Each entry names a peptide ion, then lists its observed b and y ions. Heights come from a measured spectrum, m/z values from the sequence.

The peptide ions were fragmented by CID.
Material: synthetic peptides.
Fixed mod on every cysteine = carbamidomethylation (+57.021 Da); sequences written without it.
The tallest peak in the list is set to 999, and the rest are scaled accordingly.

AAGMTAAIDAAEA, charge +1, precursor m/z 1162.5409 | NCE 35
476.199|20 = y5
503.228|20 = b6
574.265|60 = b7
589.283|20 = y6
660.320|20 = y7
687.349|100 = b8
731.357|20 = y8
802.376|110 = b9
832.405|20 = y9
873.413|180 = b10
944.451|310 = b11
1020.467|40 = y11
1073.493|999 = b12
1091.504|10 = y12

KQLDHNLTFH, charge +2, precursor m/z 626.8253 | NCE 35
257.161|44 = b2
303.145|266 = y2
311.669|33 = b5^2+
370.245|67 = b3
384.693|22 = y6^2+
404.193|222 = y3
425.233|11 = b7^2+
442.206|11 = y7^2+
475.756|89 = b8^2+
485.272|477 = b4
498.749|33 = y8^2+
517.277|122 = y4
549.291|155 = b9^2+
562.778|633 = y9^2+
631.320|44 = y5
736.374|89 = b6
768.379|733 = y6
849.458|289 = b7
883.406|255 = y7
950.505|311 = b8
996.490|444 = y8
1097.574|999 = b9
1124.548|78 = y9

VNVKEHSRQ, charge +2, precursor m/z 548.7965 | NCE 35
214.119|270 = b2
221.145|10 = b4^2+
285.666|40 = b5^2+
303.178|40 = y2
313.187|140 = b3
328.659|20 = y5^2+
354.195|20 = b6^2+
390.210|180 = y3
392.707|180 = y6^2+
397.711|30 = b7^2+
441.282|100 = b4
442.241|460 = y7^2+
475.762|609 = b8^2+
499.262|460 = y8^2+
527.268|999 = y4
570.325|130 = b5
656.311|599 = y5
707.383|110 = b6
784.406|390 = y6
794.416|40 = b7
883.474|110 = y7
950.517|160 = b8

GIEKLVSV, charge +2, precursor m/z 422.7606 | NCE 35
171.113|210 = b2
205.118|639 = y2
300.155|40 = b3
304.187|30 = y3
337.708|20 = y6^2+
364.221|120 = b7^2+
394.250|30 = y7^2+
541.334|40 = b5
545.366|50 = y5
640.403|999 = b6
674.408|689 = y6
727.435|599 = b7